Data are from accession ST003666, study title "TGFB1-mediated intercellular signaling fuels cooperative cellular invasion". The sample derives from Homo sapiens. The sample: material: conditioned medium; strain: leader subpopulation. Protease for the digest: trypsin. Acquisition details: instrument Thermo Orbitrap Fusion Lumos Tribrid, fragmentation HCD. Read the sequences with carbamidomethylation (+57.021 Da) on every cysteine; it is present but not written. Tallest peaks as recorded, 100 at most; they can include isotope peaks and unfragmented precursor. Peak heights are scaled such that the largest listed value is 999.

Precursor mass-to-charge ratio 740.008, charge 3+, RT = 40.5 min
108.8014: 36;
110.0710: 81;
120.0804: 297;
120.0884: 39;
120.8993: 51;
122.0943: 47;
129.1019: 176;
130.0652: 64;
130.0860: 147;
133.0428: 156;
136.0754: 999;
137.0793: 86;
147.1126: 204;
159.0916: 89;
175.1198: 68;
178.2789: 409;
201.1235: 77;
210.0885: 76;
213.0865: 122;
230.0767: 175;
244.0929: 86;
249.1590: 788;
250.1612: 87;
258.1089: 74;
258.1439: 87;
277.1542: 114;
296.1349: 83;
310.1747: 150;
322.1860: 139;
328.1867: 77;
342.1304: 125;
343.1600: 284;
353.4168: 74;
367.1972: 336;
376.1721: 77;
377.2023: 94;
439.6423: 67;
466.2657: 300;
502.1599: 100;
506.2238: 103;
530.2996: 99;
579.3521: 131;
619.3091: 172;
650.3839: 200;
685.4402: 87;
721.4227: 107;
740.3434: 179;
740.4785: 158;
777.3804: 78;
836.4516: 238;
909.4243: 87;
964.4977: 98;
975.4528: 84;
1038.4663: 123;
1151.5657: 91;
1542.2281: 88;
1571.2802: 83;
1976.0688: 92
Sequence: YIDNLMADGTCQDAAIVGYK
Match confidence: 0.99
PTMs: only the fixed ones; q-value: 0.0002; From protein: Profilin-1 (PFN1, P07737); Position in protein: 7-26; Taxon: Homo sapiens; Specificity: one end was not made by the enzyme
Assigned peaks: 129.1019 [y1-H2O], 130.0860 [y1-NH3], 133.0428 [imm. C(cam)], 136.0754 [imm. Y], 137.0793 [imm. Y isotope], 147.1126 [y1], 230.0767 [int(DN)], 244.0929 [int(QD)], 249.1590 [a2], 250.1612 [a2 isotope], 258.1089 [int(DAA)], 277.1542 [b2], 310.1747 [y2], 343.1600 [int(IDN)], 367.1972 [y3], 466.2657 [y4], 506.2238 [b4], 579.3521 [y5], 619.3091 [b5], 650.3839 [y6], 721.4227 [y7], 836.4516 [y8]